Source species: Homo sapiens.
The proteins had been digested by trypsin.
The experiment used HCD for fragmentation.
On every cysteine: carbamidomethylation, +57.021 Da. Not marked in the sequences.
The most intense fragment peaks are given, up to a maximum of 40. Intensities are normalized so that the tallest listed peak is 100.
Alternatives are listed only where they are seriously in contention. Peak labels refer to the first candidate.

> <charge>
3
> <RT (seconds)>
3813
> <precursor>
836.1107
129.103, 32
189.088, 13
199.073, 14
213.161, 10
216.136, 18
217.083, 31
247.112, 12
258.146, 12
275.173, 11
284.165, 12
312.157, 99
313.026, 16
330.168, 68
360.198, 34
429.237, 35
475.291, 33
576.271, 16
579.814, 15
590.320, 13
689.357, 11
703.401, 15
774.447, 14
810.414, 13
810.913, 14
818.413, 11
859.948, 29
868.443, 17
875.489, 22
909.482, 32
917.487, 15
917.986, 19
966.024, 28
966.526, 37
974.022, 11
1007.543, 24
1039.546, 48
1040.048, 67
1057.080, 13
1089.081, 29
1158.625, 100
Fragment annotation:
275.17	y_2 +QK
475.29	y_4 +SL
590.32	y_5 +D
703.40	y_6 +L
774.45	y_7 +A
875.49	y_8 +T
1158.63	y_10 +PW
579.81	y_10(2+)
810.41	y_14(2+)
859.95	y_15(2+) +V
909.48	y_16(2+) +V
966.02	y_17(2+) +L
1039.55	y_18(2+) +M(+15.99)
1089.08	y_19(2+) +V
217.08	b_2 +DT
330.17	b_3 +L
429.24	b_4 +V
576.27	b_5 +M(+15.99)
689.36	b_6 +L
129.10	y_1-18
258.15	y_2-17
1007.54	y_18-64(2+)
1057.08	y_19-64(2+)
199.07	b_2-18
312.16	b_3-18
189.09	a_2
213.16	internal LV
216.14	internal SK
247.11	internal VM(+15.99)
360.20	internal LVM(+15.99)
810.91	y_14(2+) isotope
966.53	y_17(2+) isotope
1040.05	y_18(2+) isotope
Proposed peptide: DTLVM(+15.99)LVVDMSKPWTALDSLQK [99%]
Modifications: oxidation on M5
Theoretical neutral mass: 2505.2859 Da
Precursor error: +9.7 ppm
Intensity explained: 91%
From protein: Cytoplasmic dynein 1 light intermediate chain 1 (DYNC1LI1, Q9Y6G9)
Position in protein: 143-164
Species: Homo sapiens
Order not shown by the fragments: D1-T2, D9-K12, P13-W14, S19-L20, Q21-K22